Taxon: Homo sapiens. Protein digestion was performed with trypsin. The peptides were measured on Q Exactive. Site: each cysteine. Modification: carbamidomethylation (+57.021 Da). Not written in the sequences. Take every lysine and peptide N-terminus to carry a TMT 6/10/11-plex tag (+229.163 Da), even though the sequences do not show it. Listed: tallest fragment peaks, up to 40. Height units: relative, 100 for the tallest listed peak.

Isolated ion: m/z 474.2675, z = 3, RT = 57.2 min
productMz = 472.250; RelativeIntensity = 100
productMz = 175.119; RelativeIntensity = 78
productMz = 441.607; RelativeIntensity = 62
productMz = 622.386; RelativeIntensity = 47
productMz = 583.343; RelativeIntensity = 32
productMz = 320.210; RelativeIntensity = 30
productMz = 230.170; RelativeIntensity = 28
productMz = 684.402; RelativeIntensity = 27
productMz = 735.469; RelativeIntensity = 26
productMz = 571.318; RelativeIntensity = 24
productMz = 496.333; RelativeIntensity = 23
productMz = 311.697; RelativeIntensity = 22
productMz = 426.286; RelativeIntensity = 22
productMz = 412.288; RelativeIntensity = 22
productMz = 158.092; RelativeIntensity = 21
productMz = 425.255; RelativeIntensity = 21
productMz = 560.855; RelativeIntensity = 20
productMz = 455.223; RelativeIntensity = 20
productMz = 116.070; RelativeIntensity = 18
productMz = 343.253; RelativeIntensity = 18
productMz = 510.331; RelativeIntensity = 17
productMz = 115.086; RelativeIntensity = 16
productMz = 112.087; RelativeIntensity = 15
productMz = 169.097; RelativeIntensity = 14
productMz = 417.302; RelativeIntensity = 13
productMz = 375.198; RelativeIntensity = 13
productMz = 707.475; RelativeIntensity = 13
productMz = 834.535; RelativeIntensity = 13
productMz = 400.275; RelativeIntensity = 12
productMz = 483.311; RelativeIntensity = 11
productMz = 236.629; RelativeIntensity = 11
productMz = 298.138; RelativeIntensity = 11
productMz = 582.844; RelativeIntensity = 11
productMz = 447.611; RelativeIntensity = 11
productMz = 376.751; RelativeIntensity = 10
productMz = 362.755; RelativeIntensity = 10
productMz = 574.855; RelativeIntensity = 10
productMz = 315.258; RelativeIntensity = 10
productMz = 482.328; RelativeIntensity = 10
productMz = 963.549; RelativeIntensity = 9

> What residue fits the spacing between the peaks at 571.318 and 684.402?
The gap comes to 113.084. The residue that fits is leucine or isoleucine (L/I), residue mass 113.084.

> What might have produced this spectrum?
LGT[+79.9663]RLVPAER (prob. 0.99)

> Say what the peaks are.
- 472.250: y4
- 175.119: y1
- 441.607: p-H3PO4^3+
- 320.210: b4-H3PO4^2+
- 230.170: tag ion
- 684.402: y6
- 571.318: y5
- 426.286: b6-H3PO4^2+
- 158.092: y1-NH3
- 455.223: y4-NH3
- 343.253: b1
- 510.331: b8-H3PO4^2+
- 112.087: imm. R-NH3
- 169.097: internal-PA
- 375.198: y3
- 400.275: b2
- 483.311: b3-H3PO4
- 236.629: y4^2+
- 298.138: internal-PAE
- 376.751: b5-H3PO4^2+
- 574.855: b9-H3PO4^2+
- 315.258: a1

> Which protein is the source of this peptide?
Caveolae-associated protein 1 (CAVIN1, Q6NZI2), residues 277 to 286.